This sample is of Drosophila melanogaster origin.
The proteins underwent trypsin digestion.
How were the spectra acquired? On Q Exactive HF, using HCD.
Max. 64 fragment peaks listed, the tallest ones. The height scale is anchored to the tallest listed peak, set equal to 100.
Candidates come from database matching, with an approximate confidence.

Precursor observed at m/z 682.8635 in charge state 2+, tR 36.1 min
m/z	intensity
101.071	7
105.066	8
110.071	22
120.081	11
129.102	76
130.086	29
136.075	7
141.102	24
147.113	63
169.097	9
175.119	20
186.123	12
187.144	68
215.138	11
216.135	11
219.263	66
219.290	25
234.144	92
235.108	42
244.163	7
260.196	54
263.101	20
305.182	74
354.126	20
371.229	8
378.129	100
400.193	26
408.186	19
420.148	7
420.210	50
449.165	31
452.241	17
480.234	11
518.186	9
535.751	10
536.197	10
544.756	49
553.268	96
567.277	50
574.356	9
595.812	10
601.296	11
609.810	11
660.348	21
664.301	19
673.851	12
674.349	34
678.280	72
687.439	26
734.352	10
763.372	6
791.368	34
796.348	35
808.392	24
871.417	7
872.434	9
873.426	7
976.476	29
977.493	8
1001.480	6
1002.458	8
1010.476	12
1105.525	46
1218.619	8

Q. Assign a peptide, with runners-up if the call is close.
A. RQDYDLK(+57.02)ELK
Estimated confidence: 0.90

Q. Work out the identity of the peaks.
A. 147.11 is y1 | 260.20 is y2 | 574.36 is y4 | 687.44 is y5 | 400.19 is b3 | 678.28 is b5 | 791.37 is b6 | 976.48 is b7 | 1105.53 is b8 | 553.27 is b8++ | 1218.62 is b9 | 609.81 is b9++ | 129.10 is y1-H2O | 130.09 is y1-NH3 | 371.23 is y3-H2O | 595.81 is y9-H2O++ | 480.23 is b7-NH3++ | 544.76 is b8-NH3++ | 601.30 is b9-NH3++ | 763.37 is a6 | 673.85 is precursor-H2O++ | 674.35 is precursor-NH3++ | 101.07 is imm Q | 136.08 is imm Y